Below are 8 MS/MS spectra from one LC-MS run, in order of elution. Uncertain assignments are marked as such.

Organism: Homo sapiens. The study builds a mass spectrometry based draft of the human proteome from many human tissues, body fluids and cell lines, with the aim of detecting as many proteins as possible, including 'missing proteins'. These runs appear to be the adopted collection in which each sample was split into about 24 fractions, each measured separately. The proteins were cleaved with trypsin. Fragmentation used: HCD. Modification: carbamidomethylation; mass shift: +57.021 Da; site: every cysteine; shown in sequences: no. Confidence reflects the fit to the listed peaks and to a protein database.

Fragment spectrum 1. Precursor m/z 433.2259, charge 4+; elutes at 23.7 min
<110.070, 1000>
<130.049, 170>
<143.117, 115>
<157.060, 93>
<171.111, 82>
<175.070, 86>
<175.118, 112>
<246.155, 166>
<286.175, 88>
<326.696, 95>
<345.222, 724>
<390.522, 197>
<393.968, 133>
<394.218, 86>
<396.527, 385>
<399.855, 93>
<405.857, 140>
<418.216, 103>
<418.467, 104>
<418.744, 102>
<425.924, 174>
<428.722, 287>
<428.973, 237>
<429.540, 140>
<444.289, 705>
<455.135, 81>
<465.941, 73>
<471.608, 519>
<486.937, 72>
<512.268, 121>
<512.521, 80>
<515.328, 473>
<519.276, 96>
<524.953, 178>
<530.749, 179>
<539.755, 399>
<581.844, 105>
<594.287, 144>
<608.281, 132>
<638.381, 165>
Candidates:
1. (ac)-DCHLARVPSHAVVAR, confident
Monoisotopic mass: 1728.8842 Da
From protein: Lactotransferrin (LTF, P02788)
Protein's organism: Homo sapiens
Measured neutral mass: 1728.874 Da
Assigned peaks:
imm(H)	110.07
a1+	130.05
internal AV-CO	143.12
internal AV	171.11
y1+	175.12
y2+	246.16
y6++	326.70
y3+	345.22
y14++++	393.97
y14++++ isotope	394.22
b10+++	405.86
y8++	418.74
y12+++	425.92
precursor-H2O++++	428.72
precursor-NH3++++	428.97
b11+++	429.54
y4+	444.29
b3+	455.14
y13+++	471.61
y5+	515.33
y14+++	524.95
b9-H2O++	530.75
b9++	539.76
y11++	581.84
b10++	608.28
y12++	638.38

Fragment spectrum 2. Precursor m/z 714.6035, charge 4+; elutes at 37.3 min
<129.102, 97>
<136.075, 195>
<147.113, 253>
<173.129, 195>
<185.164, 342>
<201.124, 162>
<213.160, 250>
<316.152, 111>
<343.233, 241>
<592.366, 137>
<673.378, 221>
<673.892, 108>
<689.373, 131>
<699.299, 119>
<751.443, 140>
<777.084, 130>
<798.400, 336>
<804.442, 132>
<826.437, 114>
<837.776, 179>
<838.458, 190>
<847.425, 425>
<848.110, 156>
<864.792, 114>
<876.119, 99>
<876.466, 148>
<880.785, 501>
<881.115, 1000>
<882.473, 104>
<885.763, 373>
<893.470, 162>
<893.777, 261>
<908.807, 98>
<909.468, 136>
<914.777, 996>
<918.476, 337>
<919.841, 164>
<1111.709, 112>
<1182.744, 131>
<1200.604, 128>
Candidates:
1. ISDFGM(ox)SREEADGVYAASGGLRQVPVK, probable
Monoisotopic mass: 2854.3920 Da
From protein: Tyrosine-protein kinase Fes/Fps (FES, P07332)
Protein's organism: Homo sapiens
Measured neutral mass: 2854.385 Da
Assigned peaks:
y1-H2O+	129.10
imm(Y)	136.08
y1+	147.11
a2+	173.13
b2+	201.12
b3+	316.15
y3+	343.23
y13++	673.38
y23+++	798.40
y24+++	847.43
y25+++	885.76
y26+++	914.78

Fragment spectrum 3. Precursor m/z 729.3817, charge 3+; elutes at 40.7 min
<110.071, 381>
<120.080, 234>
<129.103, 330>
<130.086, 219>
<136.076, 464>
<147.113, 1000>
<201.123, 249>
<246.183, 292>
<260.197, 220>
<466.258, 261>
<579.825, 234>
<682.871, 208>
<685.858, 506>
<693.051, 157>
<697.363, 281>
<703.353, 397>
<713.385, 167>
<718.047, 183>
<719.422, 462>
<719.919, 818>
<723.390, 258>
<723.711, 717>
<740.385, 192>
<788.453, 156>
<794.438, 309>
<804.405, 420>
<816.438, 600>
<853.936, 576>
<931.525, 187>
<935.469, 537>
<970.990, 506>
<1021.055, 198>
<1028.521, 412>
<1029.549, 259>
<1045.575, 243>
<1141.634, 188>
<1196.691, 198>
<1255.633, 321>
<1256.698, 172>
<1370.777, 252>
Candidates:
1. (ac)-RFTAQGLPDLNHSQVYAVK, confident
Monoisotopic mass: 2185.1280 Da
From protein: Regulator of nonsense transcripts 1 (UPF1, Q92900)
Protein's organism: Homo sapiens
Measured neutral mass: 2185.123 Da
Assigned peaks:
imm(H)	110.07
imm(F)	120.08
y1-H2O+	129.10
y1-NH3+	130.09
imm(Y)	136.08
y1+	147.11
y2+	246.18
y8++	466.26
y10++	579.83
y12++	685.86
b6+	703.35
precursor-H2O+++	723.39
precursor-NH3+++	723.71
b13++	740.39
y7+	794.44
b14++	804.41
b7+	816.44
b15++	853.94
b16++	935.47
b17++	970.99
b9+	1028.52
b11+	1255.63

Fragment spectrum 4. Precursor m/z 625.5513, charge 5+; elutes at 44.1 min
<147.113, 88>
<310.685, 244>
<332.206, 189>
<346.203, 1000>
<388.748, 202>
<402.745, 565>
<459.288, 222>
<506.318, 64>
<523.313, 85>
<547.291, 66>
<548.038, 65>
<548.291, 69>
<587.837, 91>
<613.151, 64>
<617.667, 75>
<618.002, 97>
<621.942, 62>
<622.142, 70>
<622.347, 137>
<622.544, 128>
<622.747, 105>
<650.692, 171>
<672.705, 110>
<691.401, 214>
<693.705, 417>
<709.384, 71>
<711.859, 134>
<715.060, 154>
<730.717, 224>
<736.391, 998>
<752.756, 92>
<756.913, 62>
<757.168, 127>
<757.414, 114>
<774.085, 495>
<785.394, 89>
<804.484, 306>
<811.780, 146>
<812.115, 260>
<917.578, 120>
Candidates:
1. VLRHNALIQEVISQSRARFNPSISM(ox)IK, probable
Monoisotopic mass: 3122.7135 Da
From protein: Cullin-2 (CUL2, Q13617)
Protein's organism: Homo sapiens
Measured neutral mass: 3122.720 Da
Assigned peaks:
y1+	147.11
b5++	310.69
b6++	346.20
b7++	402.75
b8++	459.29
b4+	506.32
b9++	523.31
b10++	587.84
y16+++	617.67
y16+++ isotope	618.00
precursor-H2O^5	621.94
precursor-NH3^5	622.14
precursor-NH3^5 isotope	622.35
precursor-NH3^5 2nd isotope	622.54
precursor-NH3^5 3rd isotope	622.75
y17+++	650.69
b6+	691.40
y18+++	693.71
y12-H2O++	709.38
y19+++	736.39
y20+++	774.09
b7+	804.48
y21+++	811.78
y21+++ isotope	812.12

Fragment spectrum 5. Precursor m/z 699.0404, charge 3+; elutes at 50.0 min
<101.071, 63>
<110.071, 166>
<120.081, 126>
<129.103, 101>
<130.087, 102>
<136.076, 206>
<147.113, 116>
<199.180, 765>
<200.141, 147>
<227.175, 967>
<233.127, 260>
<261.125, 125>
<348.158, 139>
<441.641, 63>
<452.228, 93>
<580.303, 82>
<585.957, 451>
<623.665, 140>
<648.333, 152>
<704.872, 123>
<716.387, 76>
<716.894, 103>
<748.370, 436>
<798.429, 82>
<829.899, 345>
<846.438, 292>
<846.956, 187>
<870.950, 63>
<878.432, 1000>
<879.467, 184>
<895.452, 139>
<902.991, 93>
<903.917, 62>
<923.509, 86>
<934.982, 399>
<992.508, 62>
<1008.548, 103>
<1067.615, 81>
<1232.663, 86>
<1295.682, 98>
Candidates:
1. LILPYSLSEAITARDSM(ox)AK, probable
Monoisotopic mass: 2094.1031 Da
From protein: Unconventional myosin-IXb (MYO9B, Q13459)
Protein's organism: Homo sapiens
Measured neutral mass: 2094.099 Da
Assigned peaks:
y1-H2O+	129.10
y1-NH3+	130.09
imm(Y)	136.08
y1+	147.11
a2+	199.18
y2-H2O+	200.14
b2+	227.18
internal PY-CO	233.13
internal PY	261.13
y3-NH3+	348.16
y16+++	585.96
y13++	704.87
y14++	748.37
y15++	829.90
y16-CH4SO++	846.44
y16++	878.43
y17++	934.98

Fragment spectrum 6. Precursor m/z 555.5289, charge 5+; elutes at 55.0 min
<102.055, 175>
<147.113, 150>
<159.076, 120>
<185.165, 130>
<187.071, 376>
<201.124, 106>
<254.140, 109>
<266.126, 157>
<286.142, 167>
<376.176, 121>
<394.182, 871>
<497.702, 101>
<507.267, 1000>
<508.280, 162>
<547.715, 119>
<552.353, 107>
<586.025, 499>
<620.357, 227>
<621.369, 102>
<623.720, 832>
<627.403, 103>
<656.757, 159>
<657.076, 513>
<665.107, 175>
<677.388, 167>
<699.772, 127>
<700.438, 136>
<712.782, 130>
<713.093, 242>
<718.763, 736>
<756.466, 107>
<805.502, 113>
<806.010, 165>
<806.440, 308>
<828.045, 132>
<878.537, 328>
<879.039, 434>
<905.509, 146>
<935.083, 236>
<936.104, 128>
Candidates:
1. HQQLLGEVLTQLSSRFKPRVPVIK, probable
Monoisotopic mass: 2772.6127 Da
From protein: Cullin-1 (CUL1, Q13616)
Protein's organism: Homo sapiens
Measured neutral mass: 2772.608 Da
Assigned peaks:
imm(E)	102.06
y1+	147.11
internal GE-CO	159.08
internal GE	187.07
internal LS	201.12
b4++	254.14
b2+	266.13
internal GEV	286.14
b3-H2O+	376.18
b3+	394.18
b4+	507.27
y15+++	586.03
b5+	620.36
y16+++	623.72
y19+++	718.76
y20+++	756.47
y15++	878.54
y15++ isotope	879.04
y16++	935.08

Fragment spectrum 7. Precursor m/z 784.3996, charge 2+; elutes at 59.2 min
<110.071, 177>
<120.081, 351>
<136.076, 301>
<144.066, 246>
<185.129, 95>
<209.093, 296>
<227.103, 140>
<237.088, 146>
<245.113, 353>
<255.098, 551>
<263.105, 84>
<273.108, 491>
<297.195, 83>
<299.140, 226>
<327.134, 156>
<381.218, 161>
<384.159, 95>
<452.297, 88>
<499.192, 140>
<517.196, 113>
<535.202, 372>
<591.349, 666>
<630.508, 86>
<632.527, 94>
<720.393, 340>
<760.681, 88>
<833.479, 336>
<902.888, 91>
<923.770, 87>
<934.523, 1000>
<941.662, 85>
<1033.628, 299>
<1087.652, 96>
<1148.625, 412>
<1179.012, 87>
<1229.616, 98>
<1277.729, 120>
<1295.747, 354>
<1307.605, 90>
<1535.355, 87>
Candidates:
1. (ac)-ETFDVTLEPLSFK, confident
Monoisotopic mass: 1566.7817 Da
From protein: Coagulation factor XIII A chain (F13A1, P00488)
Protein's organism: Homo sapiens
Measured neutral mass: 1566.785 Da
Assigned peaks:
imm(F)	120.08
a1+	144.07
internal EP-H2O	209.09
internal EP	227.10
a2+	245.11
b2-H2O+	255.10
internal FD	263.11
b2+	273.11
y3+	381.22
b4-H2O+	517.20
b4+	535.20
y5+	591.35
y6+	720.39
y7+	833.48
y8+	934.52
y10+	1148.63

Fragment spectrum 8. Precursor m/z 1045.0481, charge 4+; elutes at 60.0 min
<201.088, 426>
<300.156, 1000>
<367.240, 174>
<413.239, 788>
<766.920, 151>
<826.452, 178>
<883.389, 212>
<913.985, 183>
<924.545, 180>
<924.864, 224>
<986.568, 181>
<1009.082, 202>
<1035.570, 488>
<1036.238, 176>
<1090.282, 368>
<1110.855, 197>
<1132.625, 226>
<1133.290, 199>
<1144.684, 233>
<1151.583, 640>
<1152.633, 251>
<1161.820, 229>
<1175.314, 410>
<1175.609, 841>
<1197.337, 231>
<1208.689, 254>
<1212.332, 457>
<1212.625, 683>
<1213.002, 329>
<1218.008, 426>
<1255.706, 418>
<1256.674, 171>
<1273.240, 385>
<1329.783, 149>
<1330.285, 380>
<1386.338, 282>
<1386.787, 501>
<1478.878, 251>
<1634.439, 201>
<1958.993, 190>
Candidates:
1. EAVLIQAGEYM(ox)GQLLEQASLHFFVTARINETRDVLAK, possible
Measured neutral mass: 4176.163 Da
Assigned peaks:
b2+	201.09
b3+	300.16
b4+	413.24
y30+++	1151.58